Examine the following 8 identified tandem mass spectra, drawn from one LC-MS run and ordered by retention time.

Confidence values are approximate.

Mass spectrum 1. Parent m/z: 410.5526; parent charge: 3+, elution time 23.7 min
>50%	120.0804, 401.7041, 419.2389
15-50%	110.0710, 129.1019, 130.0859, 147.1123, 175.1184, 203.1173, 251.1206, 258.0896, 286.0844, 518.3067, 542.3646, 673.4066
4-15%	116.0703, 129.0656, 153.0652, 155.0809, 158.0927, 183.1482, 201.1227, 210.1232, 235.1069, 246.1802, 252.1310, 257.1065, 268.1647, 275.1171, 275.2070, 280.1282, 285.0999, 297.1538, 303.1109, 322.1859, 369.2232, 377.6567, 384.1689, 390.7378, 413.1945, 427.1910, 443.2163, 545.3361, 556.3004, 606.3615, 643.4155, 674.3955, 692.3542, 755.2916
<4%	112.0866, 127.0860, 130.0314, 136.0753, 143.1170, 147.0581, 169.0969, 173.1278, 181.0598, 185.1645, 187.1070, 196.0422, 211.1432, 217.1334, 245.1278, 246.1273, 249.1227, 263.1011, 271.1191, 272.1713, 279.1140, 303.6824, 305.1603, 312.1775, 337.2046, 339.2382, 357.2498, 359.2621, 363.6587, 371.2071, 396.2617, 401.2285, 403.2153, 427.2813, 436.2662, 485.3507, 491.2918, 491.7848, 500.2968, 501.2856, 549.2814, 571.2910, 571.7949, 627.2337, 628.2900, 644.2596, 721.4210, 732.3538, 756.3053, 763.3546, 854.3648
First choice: QC[+71.0371]FHGQVLVK (probable)
Fragment ions:
* 110.0710 = immonium H
* 120.0804 = immonium F
* 129.1019 = y1-H2O
* 130.0859 = y1-NH3
* 147.1123 = y1
* 246.1802 = y2
* 275.1171 = a2
* 285.0999 = b2-H2O
* 286.0844 = b2-NH3
* 303.1109 = b2
* 359.2621 = y3
* 377.6567 = b6-H2O++
* 390.7378 = y7++
* 427.1910 = b7-H2O++
* 627.2337 = b5-NH3
* 643.4155 = y6
* 644.2596 = b5
* 755.2916 = b6-NH3
* 854.3648 = b7-NH3

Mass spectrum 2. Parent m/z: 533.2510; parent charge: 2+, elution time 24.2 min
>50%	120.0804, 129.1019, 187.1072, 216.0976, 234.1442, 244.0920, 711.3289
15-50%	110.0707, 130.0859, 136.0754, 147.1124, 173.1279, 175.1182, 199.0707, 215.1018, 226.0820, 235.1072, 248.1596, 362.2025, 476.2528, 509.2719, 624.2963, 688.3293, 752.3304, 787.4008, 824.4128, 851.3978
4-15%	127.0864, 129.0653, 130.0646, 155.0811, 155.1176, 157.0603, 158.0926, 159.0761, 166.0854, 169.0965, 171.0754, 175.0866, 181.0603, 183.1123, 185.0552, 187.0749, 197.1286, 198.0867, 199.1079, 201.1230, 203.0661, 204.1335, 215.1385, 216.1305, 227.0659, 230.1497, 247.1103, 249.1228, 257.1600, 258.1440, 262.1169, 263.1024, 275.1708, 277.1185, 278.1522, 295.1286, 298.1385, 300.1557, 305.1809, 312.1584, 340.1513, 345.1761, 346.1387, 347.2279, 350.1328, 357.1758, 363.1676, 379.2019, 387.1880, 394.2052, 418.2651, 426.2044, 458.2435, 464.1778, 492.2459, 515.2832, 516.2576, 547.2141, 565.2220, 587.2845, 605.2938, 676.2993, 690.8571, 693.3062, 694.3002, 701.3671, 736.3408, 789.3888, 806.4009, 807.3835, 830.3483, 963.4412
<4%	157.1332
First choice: DVVM(ox)EPTMK (secure)
Fragment ions:
* 129.1019 = y1-H2O
* 130.0859 = y1-NH3
* 147.1124 = y1
* 187.1072 = a2
* 215.1018 = b2
* 278.1522 = y2
* 379.2019 = y3
* 394.2052 = y7-CH4SO++
* 426.2044 = y7++
* 458.2435 = y4-H2O
* 476.2528 = y4
* 587.2845 = y5-H2O
* 605.2938 = y5
* 688.3293 = y6-CH4SO
* 752.3304 = y6
* 787.4008 = y7-CH4SO
* 851.3978 = y7

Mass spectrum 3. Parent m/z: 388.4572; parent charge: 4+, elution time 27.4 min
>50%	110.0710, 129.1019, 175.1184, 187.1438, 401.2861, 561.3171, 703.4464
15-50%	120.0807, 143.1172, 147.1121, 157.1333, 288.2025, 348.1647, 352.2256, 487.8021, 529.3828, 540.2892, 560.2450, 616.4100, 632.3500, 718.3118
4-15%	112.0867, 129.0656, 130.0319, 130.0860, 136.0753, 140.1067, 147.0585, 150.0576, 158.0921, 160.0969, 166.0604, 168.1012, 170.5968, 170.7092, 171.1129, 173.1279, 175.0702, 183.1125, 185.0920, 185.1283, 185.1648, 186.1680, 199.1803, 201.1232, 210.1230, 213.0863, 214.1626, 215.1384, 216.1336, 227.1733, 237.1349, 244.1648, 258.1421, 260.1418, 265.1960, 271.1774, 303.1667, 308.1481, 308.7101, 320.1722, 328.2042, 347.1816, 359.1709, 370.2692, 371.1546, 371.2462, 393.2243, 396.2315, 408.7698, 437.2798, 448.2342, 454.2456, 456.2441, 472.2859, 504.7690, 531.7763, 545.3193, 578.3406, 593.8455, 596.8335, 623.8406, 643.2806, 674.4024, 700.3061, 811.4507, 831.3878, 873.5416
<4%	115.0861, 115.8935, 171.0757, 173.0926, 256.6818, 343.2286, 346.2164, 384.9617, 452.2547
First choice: C[+71.0371]LALATHDNPLRR (probable)
Fragment ions:
* 110.0710 = immonium H
* 112.0867 = immonium R-NH3
* 147.0585 = a1
* 158.0921 = y1-NH3
* 175.1184 = y1
* 260.1418 = a2
* 271.1774 = y4++
* 303.1667 = y7+++
* 328.2042 = y5++
* 359.1709 = b3
* 454.2456 = y7++
* 504.7690 = y8++
* 531.7763 = y9-NH3++
* 540.2892 = y9++
* 596.8335 = y10++
* 623.8406 = y11-NH3++
* 632.3500 = y11++

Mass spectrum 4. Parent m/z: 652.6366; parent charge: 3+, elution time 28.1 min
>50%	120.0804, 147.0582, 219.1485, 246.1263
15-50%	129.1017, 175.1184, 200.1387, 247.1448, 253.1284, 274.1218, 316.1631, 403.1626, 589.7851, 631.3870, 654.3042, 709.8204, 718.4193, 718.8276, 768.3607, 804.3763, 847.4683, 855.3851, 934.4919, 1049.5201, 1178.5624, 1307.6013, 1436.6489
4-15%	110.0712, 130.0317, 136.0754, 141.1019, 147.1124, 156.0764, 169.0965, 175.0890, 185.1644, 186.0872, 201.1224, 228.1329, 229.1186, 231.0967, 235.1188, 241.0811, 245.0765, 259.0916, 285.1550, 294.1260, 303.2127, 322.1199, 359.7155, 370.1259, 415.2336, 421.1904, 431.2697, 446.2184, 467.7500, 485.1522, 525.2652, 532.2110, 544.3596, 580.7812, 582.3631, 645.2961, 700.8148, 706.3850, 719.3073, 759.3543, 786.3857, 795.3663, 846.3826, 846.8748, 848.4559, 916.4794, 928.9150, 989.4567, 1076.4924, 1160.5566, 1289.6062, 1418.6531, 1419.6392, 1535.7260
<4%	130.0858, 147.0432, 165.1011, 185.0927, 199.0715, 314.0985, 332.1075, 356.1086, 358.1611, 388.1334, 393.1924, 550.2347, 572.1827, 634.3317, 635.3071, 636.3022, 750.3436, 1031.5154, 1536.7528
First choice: VFC[+71.0371]VEEEDSESSLQKR (probable)
Fragment ions:
* 120.0804 = immonium F
* 175.1184 = y1
* 201.1224 = SL internal
* 219.1485 = a2
* 229.1186 = VE internal
* 231.0967 = EE-CO internal
* 241.0811 = EE-H2O internal
* 245.0765 = ED internal
* 246.1263 = C[+71.0371]V-CO internal
* 247.1448 = b2
* 259.0916 = EE internal
* 274.1218 = C[+71.0371]V internal
* 294.1260 = FC[+71.0371]-CO internal
* 303.2127 = y2
* 314.0985 = EDS-H2O internal
* 322.1199 = FC[+71.0371] internal
* 332.1075 = EDS internal
* 358.1611 = VEE internal
* 359.7155 = y6++
* 370.1259 = EEE-H2O internal
* 388.1334 = EEE internal
* 393.1924 = a3
* 403.1626 = C[+71.0371]VE internal
* 415.2336 = y7-H2O++
* 421.1904 = b3
* 431.2697 = y3
* 467.7500 = y8++
* 525.2652 = y9++
* 544.3596 = y4
* 550.2347 = FC[+71.0371]VE internal
* 580.7812 = y10-H2O++
* 589.7851 = y10++
* 631.3870 = y5
* 645.2961 = y11-H2O++
* 654.3042 = y11++
* 709.8204 = y12-H2O++
* 718.4193 = y6
* 718.8276 = y12++
* 759.3543 = y13-H2O++
* 768.3607 = y13++
* 846.3826 = y14-H2O++
* 846.8748 = y14-NH3++
* 847.4683 = y7
* 855.3851 = y14++
* 916.4794 = y8-H2O
* 928.9150 = y15++
* 934.4919 = y8
* 1031.5154 = y9-H2O
* 1049.5201 = y9
* 1160.5566 = y10-H2O
* 1178.5624 = y10
* 1289.6062 = y11-H2O
* 1307.6013 = y11
* 1418.6531 = y12-H2O
* 1436.6489 = y12
* 1535.7260 = y13

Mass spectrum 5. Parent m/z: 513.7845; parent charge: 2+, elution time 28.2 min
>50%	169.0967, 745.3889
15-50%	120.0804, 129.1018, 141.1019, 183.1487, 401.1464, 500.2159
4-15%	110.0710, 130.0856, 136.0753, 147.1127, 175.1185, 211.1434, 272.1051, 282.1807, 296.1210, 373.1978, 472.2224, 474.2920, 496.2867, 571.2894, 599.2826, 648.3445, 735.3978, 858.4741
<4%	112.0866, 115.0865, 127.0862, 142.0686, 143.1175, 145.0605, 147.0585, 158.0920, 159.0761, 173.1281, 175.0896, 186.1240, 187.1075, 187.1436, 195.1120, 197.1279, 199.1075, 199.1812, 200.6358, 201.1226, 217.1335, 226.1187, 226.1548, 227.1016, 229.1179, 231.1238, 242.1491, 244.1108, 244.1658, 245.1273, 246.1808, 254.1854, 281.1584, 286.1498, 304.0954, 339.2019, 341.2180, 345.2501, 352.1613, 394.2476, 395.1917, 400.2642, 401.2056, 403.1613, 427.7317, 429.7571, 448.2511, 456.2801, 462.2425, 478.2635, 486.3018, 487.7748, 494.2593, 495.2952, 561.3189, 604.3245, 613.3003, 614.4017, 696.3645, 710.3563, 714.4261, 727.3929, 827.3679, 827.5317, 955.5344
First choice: APIPC[+71.0371]EVVK (probable)
Fragment ions:
* 129.1018 = y1-H2O
* 130.0856 = y1-NH3
* 141.1019 = a2
* 147.1127 = y1
* 169.0967 = b2
* 183.1487 = PI-CO internal
* 201.1226 = EV-CO internal
* 211.1434 = PI internal
* 229.1179 = EV internal
* 244.1108 = PC[+71.0371]-CO internal
* 246.1808 = y2
* 254.1854 = a3
* 272.1051 = PC[+71.0371] internal
* 282.1807 = b3
* 304.0954 = C[+71.0371]E internal
* 345.2501 = y3
* 373.1978 = y6++
* 401.1464 = PC[+71.0371]E internal
* 403.1613 = C[+71.0371]EV internal
* 456.2801 = y4-H2O
* 474.2920 = y4
* 478.2635 = y8++
* 500.2159 = PC[+71.0371]EV internal
* 599.2826 = PC[+71.0371]EVV internal
* 648.3445 = y5
* 710.3563 = PIPC[+71.0371]EV internal
* 745.3889 = y6
* 858.4741 = y7
* 955.5344 = y8

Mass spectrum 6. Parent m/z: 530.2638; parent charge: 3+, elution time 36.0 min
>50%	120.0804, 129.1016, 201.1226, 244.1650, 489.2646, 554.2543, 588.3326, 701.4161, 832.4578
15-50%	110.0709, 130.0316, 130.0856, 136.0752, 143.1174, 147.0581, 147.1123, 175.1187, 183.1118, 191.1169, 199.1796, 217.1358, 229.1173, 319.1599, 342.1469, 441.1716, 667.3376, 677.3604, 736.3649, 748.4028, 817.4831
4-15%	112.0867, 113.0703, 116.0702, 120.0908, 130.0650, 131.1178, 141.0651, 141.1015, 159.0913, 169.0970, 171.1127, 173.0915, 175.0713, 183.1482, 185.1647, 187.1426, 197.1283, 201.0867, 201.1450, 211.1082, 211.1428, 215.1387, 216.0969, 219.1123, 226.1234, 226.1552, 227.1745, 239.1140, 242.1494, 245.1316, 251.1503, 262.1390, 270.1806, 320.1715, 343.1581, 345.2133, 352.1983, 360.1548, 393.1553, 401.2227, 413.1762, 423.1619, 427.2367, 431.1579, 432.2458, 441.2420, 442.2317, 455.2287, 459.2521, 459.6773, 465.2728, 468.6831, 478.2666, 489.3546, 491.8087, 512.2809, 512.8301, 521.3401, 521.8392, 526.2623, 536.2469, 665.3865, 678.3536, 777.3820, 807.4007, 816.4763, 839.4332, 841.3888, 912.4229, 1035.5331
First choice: DSTHLIC[+71.0371]AFANTPK (probable)
Fragment ions:
* 110.0709 = immonium H
* 120.0804 = immonium F
* 129.1016 = y1-H2O
* 130.0856 = y1-NH3
* 147.1123 = y1
* 175.0713 = a2
* 226.1552 = y2-H2O
* 244.1650 = y2
* 345.2133 = y3
* 352.1983 = THL internal
* 393.1553 = C[+71.0371]AF internal
* 401.2227 = LIC[+71.0371] internal
* 413.1762 = a4
* 423.1619 = b4-H2O
* 441.1716 = b4
* 441.2420 = y4-H2O
* 442.2317 = y4-NH3
* 459.2521 = y4
* 512.2809 = y5-H2O
* 526.2623 = a5
* 536.2469 = b5-H2O
* 554.2543 = b5
* 667.3376 = b6
* 677.3604 = y6
* 748.4028 = y7
* 841.3888 = b7
* 912.4229 = b8
* 1035.5331 = y9
Likely co-fragmented peptide: EVMLVGIGDK, 2+, precursor 530.79. Ions: b2 229.1173, y2 262.1390, y3 319.1599, y4 432.2458, y5 489.2646, y6 588.3326, y7 701.4161, y8 832.4578

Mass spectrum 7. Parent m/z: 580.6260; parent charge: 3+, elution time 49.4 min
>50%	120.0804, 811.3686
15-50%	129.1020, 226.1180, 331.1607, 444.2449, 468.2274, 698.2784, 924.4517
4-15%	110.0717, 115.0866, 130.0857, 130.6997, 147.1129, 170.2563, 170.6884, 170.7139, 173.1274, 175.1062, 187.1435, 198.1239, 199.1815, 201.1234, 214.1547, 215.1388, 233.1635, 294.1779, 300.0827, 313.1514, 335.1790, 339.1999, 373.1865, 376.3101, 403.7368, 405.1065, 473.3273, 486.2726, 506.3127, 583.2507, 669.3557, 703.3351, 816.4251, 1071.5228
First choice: TTQIPQFLLDDC[+71.0371]FK (probable)
Fragment ions:
* 120.0804 = immonium F
* 129.1020 = y1-H2O
* 130.0857 = y1-NH3
* 147.1129 = y1
* 175.1062 = a2
* 198.1239 = PQ-CO internal
* 226.1180 = PQ internal
* 294.1779 = y2
* 313.1514 = b3-H2O
* 331.1607 = b3
* 339.1999 = QIP internal
* 373.1865 = PQF internal
* 405.1065 = DDC[+71.0371] internal
* 444.2449 = b4
* 468.2274 = y3
* 486.2726 = IPQF internal
* 583.2507 = y4
* 669.3557 = b6
* 698.2784 = y5
* 811.3686 = y6
* 816.4251 = b7
* 924.4517 = y7
* 1071.5228 = y8

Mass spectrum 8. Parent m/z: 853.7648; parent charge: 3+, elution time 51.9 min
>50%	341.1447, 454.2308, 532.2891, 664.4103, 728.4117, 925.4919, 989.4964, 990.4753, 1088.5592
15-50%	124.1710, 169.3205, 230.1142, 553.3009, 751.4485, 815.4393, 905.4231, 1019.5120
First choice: FSLDEEAILPDQIVC[+71.0371]SPVPM[+15.9949]LR (probable)
Fragment ions:
* 341.1447 = PDQ internal
* 454.2308 = LPDQ internal
* 532.2891 = y4
* 553.3009 = PDQIV internal
* 664.4103 = y6-CH4SO
* 728.4117 = y6
* 751.4485 = y7-CH4SO
* 815.4393 = y7
* 905.4231 = b8
* 925.4919 = y8-CH4SO
* 989.4964 = y8
* 1088.5592 = y9

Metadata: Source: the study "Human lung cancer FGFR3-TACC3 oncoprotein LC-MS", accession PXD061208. Origin (species): Homo sapiens. The sample: strain: A549; material: cell lysate immunoprecipitate; genotype: FGFR3 overexpression; extract: anti-FLAG immunoprecipitation. The proteins underwent trypsin digestion. Which instrument and fragmentation? Orbitrap Exploris 480 and HCD.